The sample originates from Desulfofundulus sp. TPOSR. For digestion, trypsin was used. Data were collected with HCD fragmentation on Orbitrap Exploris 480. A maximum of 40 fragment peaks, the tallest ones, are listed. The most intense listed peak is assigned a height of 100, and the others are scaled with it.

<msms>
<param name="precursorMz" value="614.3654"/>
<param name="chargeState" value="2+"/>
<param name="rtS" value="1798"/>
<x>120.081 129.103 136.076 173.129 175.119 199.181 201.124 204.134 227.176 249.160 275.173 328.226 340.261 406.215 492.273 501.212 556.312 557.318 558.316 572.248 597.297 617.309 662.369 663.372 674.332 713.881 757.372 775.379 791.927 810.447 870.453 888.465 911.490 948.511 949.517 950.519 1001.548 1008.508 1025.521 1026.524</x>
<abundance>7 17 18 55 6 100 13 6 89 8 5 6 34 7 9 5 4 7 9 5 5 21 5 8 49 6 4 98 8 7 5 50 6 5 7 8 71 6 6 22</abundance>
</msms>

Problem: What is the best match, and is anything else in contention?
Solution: LILLTGPNMAGK
Estimated probability: 0.99

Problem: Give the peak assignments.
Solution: 129.103 -> y1-H2O; 199.181 -> a2; 204.134 -> y2; 227.176 -> b2; 275.173 -> y3; 328.226 -> int. LLT; 340.261 -> b3; 406.215 -> y4; 492.273 -> y10-H2O^2+; 617.309 -> y6; 674.332 -> y7; 757.372 -> y8-H2O; 775.379 -> y8; 870.453 -> y9-H2O; 888.465 -> y9; 1001.548 -> y10

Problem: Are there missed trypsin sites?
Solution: It has none.